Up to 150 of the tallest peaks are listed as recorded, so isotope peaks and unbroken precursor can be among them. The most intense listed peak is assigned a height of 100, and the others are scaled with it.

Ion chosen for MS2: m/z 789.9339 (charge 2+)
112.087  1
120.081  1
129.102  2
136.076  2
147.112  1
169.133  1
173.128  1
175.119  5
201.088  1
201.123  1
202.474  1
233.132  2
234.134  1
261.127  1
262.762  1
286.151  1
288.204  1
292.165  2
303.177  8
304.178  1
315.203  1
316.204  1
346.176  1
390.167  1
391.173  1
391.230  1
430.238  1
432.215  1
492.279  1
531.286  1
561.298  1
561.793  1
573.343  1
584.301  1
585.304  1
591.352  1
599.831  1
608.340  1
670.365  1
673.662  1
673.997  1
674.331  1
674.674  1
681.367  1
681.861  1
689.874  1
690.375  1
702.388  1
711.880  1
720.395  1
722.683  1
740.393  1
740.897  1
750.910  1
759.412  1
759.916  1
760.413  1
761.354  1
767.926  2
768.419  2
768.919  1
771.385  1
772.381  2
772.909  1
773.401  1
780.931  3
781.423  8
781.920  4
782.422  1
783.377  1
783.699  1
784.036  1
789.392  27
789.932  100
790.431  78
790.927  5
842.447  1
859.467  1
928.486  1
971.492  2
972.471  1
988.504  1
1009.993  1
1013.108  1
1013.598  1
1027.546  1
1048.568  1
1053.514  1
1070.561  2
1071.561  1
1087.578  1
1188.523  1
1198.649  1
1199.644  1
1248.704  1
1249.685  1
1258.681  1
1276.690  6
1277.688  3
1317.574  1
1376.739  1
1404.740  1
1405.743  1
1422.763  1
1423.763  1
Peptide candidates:
1. VTYKVEATRVEQR (confidence 99%)
Chemical formula: C68H115N21O22 | Precursor error: +0.4 ppm | Share of listed intensity explained: 80% | Protein: DNA-directed RNA polymerase subunit alpha (rpoA, Q0RRP3) | Position in protein: 174-186
Peaks accounted for: 112.087 -> imm. R-NH3; 136.076 -> imm. Y; 173.128 -> a2; 175.119 -> y1; 201.088 -> int. EA; 201.123 -> b2; 286.151 -> y2-NH3; 292.165 -> int. YK; 303.177 -> y2; 304.178 -> y2 isotope; 346.176 -> b3-H2O; 391.230 -> int. YKV; 430.238 -> y7++; 432.215 -> y3; 492.279 -> b4; 531.286 -> y4; 573.343 -> b5-H2O; 591.352 -> b5; 599.831 -> y10-NH3++; 608.340 -> y10++; 670.365 -> y5-NH3; 681.367 -> y11-NH3++; 689.874 -> y11++; 690.375 -> y11++ isotope; 702.388 -> b6-H2O; 720.395 -> b6; 740.393 -> y12++; 740.897 -> y12++ isotope; 773.401 -> b7-H2O; 780.931 -> p-H2O++; 781.423 -> p-NH3++; 781.920 -> p-NH3++ isotope; 782.422 -> p-NH3++ 2nd isotope; 789.932 -> p++; 790.431 -> p++ isotope; 790.927 -> p++ 2nd isotope; 842.447 -> y7-NH3; 859.467 -> y7; 971.492 -> y8-NH3; 988.504 -> y8; 1048.568 -> b9; 1070.561 -> y9-NH3; 1071.561 -> y9-NH3 isotope; 1087.578 -> y9; 1198.649 -> y10-NH3; 1199.644 -> y10-NH3 isotope; 1258.681 -> b11-H2O; 1276.690 -> b11; 1277.688 -> b11 isotope; 1376.739 -> a12; 1404.740 -> b12; 1405.743 -> b12 isotope

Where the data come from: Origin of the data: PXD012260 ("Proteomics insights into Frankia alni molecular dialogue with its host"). organism=Frankia alni ACN14a. Recorded for this sample: strain: ACN14a. Digest: trypsin. The spectra were recorded on Q Exactive.